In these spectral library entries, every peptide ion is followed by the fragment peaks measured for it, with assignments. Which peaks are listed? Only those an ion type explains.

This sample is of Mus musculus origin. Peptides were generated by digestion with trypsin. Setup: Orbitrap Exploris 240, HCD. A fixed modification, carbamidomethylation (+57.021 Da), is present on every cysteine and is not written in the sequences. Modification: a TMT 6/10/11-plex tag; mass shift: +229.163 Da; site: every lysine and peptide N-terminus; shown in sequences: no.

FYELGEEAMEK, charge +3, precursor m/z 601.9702
[120.079,16] = immonium F
[136.074,22] = immonium Y
[159.074,71] = GE-CO internal
[171.110,31] = LG internal
[173.089,37] = EA-CO internal
[183.073,15] = EA-H2O internal
[187.068,226] = GE internal
[201.084,29] = EA internal
[230.166,278] = cleaved tag
[233.092,26] = ME-CO internal
[241.078,62] = EE-H2O internal
[244.154,19] = y2-H2O++
[259.088,58] = EE internal
[261.086,21] = ME internal
[298.098,34] = GEE-H2O internal
[300.151,23] = ELG internal
[316.109,44] = GEE internal
[318.678,17] = y3++
[349.238,64] = a1+
[376.270,513] = y1+
[377.233,193] = b1+
[487.300,107] = y2-H2O+
[505.310,754] = y2+
[512.298,58] = a2+
[540.293,255] = b2+
[636.348,486] = y3+
[641.339,182] = a3+
[669.333,1000] = b3+
[707.384,238] = y4+
[754.420,68] = a4+
[764.404,21] = b4-H2O+
[782.415,372] = b4+
[818.414,37] = y5-H2O+
[821.425,32] = b5-H2O+
[836.423,58] = y5+
[839.435,511] = b5+
[940.481,147] = a6+
[950.464,25] = b6-H2O+
[968.475,386] = b6+
[1069.520,48] = a7+
[1079.507,16] = b7-H2O+
[1097.515,153] = b7+
[1168.550,40] = b8+
Certainty: very strong, 99%

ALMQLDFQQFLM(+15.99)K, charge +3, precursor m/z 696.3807
[120.079,1000] = immonium F
[230.166,578] = cleaved tag
[376.270,385] = y1+
[414.286,198] = b2+
[459.306,155] = y2-CH4SO+
[523.303,87] = y2+
[545.321,169] = b3+
[572.388,100] = y3-CH4SO+
[619.351,190] = y3-NH3+
[636.386,81] = y3+
[673.379,384] = b4+
[719.455,135] = y4-CH4SO+
[786.459,98] = b5+
[901.485,461] = b6+
Certainty: strong, 90%